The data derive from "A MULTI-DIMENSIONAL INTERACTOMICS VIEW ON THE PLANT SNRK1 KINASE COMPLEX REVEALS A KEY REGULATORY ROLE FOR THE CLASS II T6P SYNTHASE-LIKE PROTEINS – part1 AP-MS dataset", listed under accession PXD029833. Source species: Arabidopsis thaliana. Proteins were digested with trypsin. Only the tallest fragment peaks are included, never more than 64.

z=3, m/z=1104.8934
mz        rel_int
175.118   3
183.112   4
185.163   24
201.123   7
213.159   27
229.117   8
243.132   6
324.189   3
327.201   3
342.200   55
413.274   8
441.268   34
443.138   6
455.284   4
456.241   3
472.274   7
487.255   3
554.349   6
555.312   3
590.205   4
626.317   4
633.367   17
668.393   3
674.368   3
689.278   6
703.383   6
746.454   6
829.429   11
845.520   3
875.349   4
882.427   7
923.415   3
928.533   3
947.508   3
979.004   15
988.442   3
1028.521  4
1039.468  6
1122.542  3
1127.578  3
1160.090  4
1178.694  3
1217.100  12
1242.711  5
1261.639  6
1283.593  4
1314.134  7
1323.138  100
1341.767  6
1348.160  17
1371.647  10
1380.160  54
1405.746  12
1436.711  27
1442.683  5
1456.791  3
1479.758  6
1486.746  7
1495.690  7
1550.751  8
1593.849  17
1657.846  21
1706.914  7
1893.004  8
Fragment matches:
175.12,y1
633.37,y5
746.45,y6
845.52,y7
1405.75,y11
703.38,y11(2+)
1657.85,y13
829.43,y13(2+)
979.00,y15(2+)
1217.10,y19(2+)
1323.14,y21(2+)
1380.16,y22(2+)
1436.71,y23(2+)
1550.75,y25(2+)
213.16,b2
342.20,b3
441.27,b4
554.35,b5
668.39,b6
1178.69,y10-CH4SO
1341.77,y11-CH4SO
1456.79,y12-CH4SO
1593.85,y13-CH4SO
1893.00,y15-CH4SO
1314.13,y21-H2O(2+)
1348.16,y22-CH4SO(2+)
1371.65,y22-NH3(2+)
324.19,b3-H2O
185.16,a2
413.27,a4
201.12,int EV-CO
229.12,int EV
243.13,int IE
327.20,int VIN
443.14,int PDDD
455.28,int IEVI
456.24,int EVIN
590.21,int PDDDF
689.28,int PDDDFV
Leading candidate: VIEVINPDDDFVWIHDYHLM(+15.99)VLPTFLR [confident, 99%]
Modifications: oxidation on M20
Elemental formula: C156H230N36O42S
Theoretical neutral mass: 3311.6689 Da
Precursor mass error: -3.2 ppm
Share of listed intensity explained: 83%
Source protein: Probable alpha,alpha-trehalose-phosphate synthase [UDP-forming] 7 (TPS7, Q9LMI0)
Protein positions: 189-215
Taxon: Arabidopsis thaliana